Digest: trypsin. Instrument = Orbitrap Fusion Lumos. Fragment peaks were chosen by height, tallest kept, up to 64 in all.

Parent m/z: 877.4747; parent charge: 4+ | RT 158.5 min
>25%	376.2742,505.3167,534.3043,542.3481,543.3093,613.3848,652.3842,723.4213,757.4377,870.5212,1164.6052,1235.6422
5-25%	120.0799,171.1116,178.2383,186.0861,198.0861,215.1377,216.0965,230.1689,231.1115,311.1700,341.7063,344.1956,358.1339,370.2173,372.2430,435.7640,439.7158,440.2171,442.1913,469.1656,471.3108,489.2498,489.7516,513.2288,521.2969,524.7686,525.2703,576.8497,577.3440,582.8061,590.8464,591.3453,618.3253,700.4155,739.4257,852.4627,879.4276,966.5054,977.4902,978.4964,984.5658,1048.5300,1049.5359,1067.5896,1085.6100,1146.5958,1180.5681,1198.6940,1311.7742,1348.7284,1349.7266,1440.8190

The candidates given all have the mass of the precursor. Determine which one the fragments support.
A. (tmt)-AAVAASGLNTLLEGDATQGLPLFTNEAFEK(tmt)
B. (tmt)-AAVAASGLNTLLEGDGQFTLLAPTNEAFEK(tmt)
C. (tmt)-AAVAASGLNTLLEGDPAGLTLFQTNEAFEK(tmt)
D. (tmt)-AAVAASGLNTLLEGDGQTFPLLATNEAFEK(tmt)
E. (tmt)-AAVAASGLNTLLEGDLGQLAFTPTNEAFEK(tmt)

(tmt)-AAVAASGLNTLLEGDGQFTLLAPTNEAFEK(tmt) (B).

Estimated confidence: 99%
Matched peaks: imm F = 120.0799, AV internal = 171.1116, GQ internal = 186.0861, NT-H2O internal = 198.0861, TL internal = 215.1377, NT internal = 216.0965, tag ion = 230.1689, GDGQ internal = 358.1339, b2 = 372.2430, y1 = 376.2742, PTNE internal = 442.1913, b3 = 471.3108, y2 = 505.3167, PTNEA internal = 513.2288, y7-H2O++ = 525.2703, b4 = 542.3481, y8++ = 582.8061, b5 = 613.3848, y9++ = 618.3253, y3 = 652.3842, b6 = 700.4155, y4 = 723.4213, b7-H2O = 739.4257, b7 = 757.4377, y5 = 852.4627, b8 = 870.5212, y6 = 966.5054, b9 = 984.5658, y7-H2O = 1049.5359, b10 = 1085.6100, y8-H2O = 1146.5958, y8 = 1164.6052, b11 = 1198.6940, y9 = 1235.6422, b12 = 1311.7742, y10 = 1348.7284, y10 M+1 = 1349.7266, b13 = 1440.8190